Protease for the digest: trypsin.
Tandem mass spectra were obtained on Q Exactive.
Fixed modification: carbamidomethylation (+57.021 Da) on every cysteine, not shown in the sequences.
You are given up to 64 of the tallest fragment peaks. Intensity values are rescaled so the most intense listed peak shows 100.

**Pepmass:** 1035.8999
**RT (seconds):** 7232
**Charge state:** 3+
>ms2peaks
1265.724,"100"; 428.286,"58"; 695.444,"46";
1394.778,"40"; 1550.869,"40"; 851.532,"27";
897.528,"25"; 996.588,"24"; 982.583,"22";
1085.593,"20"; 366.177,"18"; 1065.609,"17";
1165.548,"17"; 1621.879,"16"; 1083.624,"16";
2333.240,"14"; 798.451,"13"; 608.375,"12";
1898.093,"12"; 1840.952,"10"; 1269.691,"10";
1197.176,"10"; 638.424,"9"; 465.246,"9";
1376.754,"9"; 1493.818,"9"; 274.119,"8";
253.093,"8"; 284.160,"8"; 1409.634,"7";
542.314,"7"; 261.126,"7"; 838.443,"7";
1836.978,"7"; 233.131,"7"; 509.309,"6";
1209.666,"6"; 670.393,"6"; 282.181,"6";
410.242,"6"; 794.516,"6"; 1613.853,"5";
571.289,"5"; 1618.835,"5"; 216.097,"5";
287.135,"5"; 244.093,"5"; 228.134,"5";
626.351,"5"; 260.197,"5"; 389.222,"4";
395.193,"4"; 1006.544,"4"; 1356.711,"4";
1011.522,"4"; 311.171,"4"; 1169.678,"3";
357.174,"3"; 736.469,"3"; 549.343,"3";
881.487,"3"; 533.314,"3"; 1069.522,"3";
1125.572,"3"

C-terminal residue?
Lysine, i.e. K.

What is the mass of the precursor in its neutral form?
First m/z − 1.00728, then × 3: 3104.678 Da.

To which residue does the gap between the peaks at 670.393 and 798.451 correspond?
Between the peaks lies a gap of 128.058, matching glutamine (Q), for which the residue mass is 128.059.

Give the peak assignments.
216.097 int(SQ), 228.134 int(QV), 233.131 a2, 260.197 y2, 261.126 b2, 274.119 int(SW), 282.181 int(PLA), 284.160 int(PSV), 287.135 int(SQA), 311.171 int(GVGP), 357.174 int(AGVE), 389.222 b3, 410.242 int(PLAQ), 428.286 y4, 509.309 int(PLAQV), 533.314 b10-18(2+), 542.314 b10(2+), 571.289 int(PSVMGV), 608.375 int(PLAQVV), 626.351 b11-18(2+), 638.424 y6, 670.393 b6, 695.444 y7, 794.516 y8, 798.451 b7, 851.532 y9, 897.528 b8, 982.583 y10, 996.588 b9, 1065.609 b10-18, 1083.624 b10, 1209.666 y24-18(2+), 1265.724 y13, 1269.691 b11, 1356.711 b12, 1376.754 y14-18, 1394.778 y14, 1493.818 y15, 1550.869 y16, 1621.879 y17, 1836.978 y19, 1840.952 b17

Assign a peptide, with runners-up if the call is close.
#1 M[Oxidation]LKPLAQVVSWSQAGVEPSVMGVGPIPAIK - near certain